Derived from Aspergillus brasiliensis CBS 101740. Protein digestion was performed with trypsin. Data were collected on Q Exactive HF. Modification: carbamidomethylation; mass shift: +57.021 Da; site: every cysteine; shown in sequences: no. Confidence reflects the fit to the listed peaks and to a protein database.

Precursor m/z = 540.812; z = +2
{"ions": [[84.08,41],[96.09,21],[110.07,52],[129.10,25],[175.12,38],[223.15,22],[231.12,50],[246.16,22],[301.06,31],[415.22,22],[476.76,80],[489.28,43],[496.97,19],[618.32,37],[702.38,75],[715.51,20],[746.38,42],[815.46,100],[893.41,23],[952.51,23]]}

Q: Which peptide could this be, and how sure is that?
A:
1) KHIVLDEAR - near certain

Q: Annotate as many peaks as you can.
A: imm. K-NH3 84.08; imm. H 110.07; y1 175.12; y2 246.16; y8^2+ 476.76; y6 702.38; y7 815.46; y8 952.51